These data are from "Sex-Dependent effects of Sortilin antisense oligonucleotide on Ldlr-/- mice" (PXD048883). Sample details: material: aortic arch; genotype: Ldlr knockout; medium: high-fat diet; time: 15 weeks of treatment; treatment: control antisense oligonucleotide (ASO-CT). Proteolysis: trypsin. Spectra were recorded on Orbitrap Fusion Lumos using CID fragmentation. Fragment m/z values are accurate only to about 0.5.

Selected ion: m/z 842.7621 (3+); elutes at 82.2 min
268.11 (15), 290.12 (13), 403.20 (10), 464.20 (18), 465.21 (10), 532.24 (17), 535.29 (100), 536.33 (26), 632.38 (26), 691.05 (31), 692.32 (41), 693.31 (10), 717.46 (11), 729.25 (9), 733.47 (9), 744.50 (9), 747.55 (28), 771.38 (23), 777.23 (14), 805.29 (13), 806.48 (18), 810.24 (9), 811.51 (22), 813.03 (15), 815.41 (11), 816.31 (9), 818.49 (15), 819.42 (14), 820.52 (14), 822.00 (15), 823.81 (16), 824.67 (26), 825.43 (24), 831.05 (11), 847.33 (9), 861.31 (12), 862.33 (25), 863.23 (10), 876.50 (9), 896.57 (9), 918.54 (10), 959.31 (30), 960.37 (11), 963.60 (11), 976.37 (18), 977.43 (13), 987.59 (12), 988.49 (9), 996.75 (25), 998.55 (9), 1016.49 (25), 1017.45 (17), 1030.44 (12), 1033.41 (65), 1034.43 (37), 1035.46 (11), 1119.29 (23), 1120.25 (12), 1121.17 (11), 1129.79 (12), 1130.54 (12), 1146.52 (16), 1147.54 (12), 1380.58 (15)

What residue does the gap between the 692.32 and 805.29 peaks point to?
A difference of 112.97 is observed; it matches leucine or isoleucine (L/I), residue mass 113.08.

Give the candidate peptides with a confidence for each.
#1 PVAPVAPPFSSSSGVLGNGLC[Carbamidomethyl]ELDR: 99%

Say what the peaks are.
| m/z | ion |
|---|---|
| 268.11 | b3 |
| 290.12 | y2 |
| 403.20 | y3 |
| 464.20 | b5 |
| 532.24 | y4 |
| 535.29 | b6 |
| 536.33 | b6 M+1 |
| 632.38 | b7 |
| 691.05 | b15^2 |
| 692.32 | y5 |
| 693.31 | y5 M+1 |
| 747.55 | b16^2 |
| 805.29 | y6 |
| 861.31 | b19^2 |
| 862.33 | y7 |
| 863.23 | y7 M+1 |
| 876.50 | b9 |
| 963.60 | b10 |
| 976.37 | y8 |
| 977.43 | y8 M+1 |
| 987.59 | y19-H2O^2 |
| 996.75 | y19^2 |
| 1033.41 | y9 |
| 1034.43 | y9 M+1 |
| 1119.29 | b23^2 |
| 1130.54 | y22^2 |
| 1146.52 | y10 |
| 1147.54 | y10 M+1 |
| 1380.58 | b15 |

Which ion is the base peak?
That peak, m/z 535.29, is b6: the first 6 residues (PVAPVA), charge 1+.

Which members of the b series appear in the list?
b3, b5, b6, b7, b9, b10, b15, b16, b19 and b23.